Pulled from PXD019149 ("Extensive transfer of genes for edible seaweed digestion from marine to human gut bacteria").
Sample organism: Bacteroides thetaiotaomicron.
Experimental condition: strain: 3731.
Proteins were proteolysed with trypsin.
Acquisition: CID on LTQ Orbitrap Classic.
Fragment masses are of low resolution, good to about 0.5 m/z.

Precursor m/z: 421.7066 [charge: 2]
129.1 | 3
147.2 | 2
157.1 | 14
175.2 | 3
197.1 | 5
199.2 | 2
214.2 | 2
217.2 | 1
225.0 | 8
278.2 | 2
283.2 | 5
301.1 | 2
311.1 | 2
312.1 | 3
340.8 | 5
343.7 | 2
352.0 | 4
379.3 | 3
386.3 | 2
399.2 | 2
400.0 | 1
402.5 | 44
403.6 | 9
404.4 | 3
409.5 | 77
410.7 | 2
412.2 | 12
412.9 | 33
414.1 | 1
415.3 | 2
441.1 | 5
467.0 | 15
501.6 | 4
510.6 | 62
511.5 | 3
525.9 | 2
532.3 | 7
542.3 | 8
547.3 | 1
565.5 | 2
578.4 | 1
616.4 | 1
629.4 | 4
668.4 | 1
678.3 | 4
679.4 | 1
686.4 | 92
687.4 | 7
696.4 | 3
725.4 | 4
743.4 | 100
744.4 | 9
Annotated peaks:
y1	147.2
b2	157.1
b3-NH3	197.1
y2	278.2
b4-H2O	283.2
b4	301.1
y3	379.3
precursor-H2O++	412.9
y4	542.3
y5	629.4
b7-H2O	678.3
b7-H2O isotope	679.4
y6	686.4
y6 isotope	687.4
b7	696.4
y7-H2O	725.4
y7	743.4
y7 isotope	744.4
Putative peptide: VGGSYTMK
ID confidence: 99%
Alternatives: none found
Modified residues: none
Molecular formula: C36H59N9O12S
Monoisotopic mass: 841.4004 Da
Precursor error: -2.1 ppm
Explained intensity: 50%
Bond coverage: 7 of 7
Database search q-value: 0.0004
Measured neutral mass: 841.399 Da
Order not shown by the fragments: none